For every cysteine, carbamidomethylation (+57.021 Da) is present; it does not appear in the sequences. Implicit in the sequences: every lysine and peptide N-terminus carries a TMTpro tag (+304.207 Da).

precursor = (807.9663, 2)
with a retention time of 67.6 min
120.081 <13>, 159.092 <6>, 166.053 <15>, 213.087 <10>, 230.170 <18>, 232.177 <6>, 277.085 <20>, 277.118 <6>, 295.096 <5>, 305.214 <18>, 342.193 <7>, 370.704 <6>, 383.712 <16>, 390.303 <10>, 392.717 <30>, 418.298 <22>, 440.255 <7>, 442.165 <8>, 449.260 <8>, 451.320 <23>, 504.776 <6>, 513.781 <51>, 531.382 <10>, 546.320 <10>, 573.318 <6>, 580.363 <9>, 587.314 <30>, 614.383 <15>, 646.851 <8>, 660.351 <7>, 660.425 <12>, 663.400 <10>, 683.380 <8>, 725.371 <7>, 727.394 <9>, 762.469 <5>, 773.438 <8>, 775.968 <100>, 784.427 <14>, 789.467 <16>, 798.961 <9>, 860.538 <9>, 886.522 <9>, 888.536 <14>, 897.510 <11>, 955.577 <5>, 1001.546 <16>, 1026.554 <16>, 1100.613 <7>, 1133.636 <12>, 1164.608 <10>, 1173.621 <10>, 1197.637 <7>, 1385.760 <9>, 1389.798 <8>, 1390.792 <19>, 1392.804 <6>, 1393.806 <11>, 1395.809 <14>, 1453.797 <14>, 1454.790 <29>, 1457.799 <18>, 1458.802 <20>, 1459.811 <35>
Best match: ILEEVM(+15.99)EK, confident, 99%
Modified residues: oxidation on M6; Formula: C59[13C]14H125N11[15N]4O22S; Monoisotopic mass: 1613.9195 Da; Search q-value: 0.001; Source protein: Endoplasmic reticulum junction formation protein lunapark (Lnpk, Q7TQ95); Protein's organism: Mus musculus; Precursor neutral mass: 1613.918 Da; Residues whose order the peaks leave open: none
Marked peaks:
305.214,tag ion
390.303,a(1)
418.298,b(1)
451.320,y(1)
531.382,b(2)
580.363,y(2)
660.425,b(3)
663.400,y(3)-CH4SO
727.394,y(3)
762.469,y(4)-CH4SO
775.968,parent-CH4SO 2+
789.467,b(4)
798.961,parent-H2O 2+
860.538,a(5)
888.536,b(5)
1100.613,b(7)-CH4SO
1133.636,y(7)-CH4SO
1164.608,b(7)
1197.637,y(7)

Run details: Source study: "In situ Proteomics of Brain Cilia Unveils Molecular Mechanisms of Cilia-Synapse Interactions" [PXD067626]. Biological source: Mus musculus. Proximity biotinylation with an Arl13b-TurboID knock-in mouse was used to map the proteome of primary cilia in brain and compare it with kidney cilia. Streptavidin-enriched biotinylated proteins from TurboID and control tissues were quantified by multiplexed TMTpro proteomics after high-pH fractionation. Experimental condition: extract: streptavidin-enriched biotinylated proteins; fraction: fraction 4. The proteins were cleaved with trypsin. Fragmented by HCD.